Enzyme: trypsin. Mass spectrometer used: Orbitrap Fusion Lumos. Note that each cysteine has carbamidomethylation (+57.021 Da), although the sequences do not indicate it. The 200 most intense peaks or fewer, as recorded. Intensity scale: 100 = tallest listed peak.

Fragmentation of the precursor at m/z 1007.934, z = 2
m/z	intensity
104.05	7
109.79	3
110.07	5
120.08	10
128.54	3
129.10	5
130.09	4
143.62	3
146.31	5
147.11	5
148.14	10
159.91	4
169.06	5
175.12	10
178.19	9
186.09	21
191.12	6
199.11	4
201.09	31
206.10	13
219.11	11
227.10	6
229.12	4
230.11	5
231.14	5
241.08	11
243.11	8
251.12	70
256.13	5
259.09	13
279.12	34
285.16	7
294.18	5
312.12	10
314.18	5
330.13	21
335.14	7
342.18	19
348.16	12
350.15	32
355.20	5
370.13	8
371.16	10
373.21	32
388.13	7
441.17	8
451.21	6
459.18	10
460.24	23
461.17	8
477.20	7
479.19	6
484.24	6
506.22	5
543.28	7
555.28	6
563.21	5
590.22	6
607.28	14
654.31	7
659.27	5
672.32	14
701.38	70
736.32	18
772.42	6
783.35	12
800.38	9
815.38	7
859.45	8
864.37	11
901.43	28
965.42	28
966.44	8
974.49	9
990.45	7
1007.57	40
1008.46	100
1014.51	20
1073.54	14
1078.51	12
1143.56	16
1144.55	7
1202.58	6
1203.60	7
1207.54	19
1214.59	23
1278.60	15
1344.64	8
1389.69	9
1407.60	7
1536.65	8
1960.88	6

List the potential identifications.
1. MFAEEEAELTQEM[Oxidation]SPEK (99%)

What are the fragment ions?
imm(M) 104.05
imm(F) 120.08
y1-H2O 129.10
y1-NH3 130.09
y1 147.11
a2 251.12
b2 279.12
internal-AEE-H2O 312.12
internal-AEE 330.13
internal-FAE 348.16
b3 350.15
y3-H2O 355.20
internal-EEE-H2O 370.13
y3 373.21
internal-EEE 388.13
y4 460.24
internal-FAEE 477.20
b4 479.19
y5-CH4SO 543.28
b5-H2O 590.22
y5 607.28
y6-CH4SO 672.32
y6 736.32
y7 864.37
y8-CH4SO 901.43
y8 965.42
y9-CH4SO 1014.51
y9 1078.51
y10-CH4SO 1143.56
y10 1207.54
y11-CH4SO 1214.59
y11 1278.60
y12 1407.60
y13 1536.65

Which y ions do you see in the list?
y1, y3, y4, y5, y6, y7, y8, y9, y10, y11, y12 and y13.

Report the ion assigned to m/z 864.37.
Ion: y7. m/z: 864.37. Corresponds to the last 7 residues (QEMSPEK), charge 1+.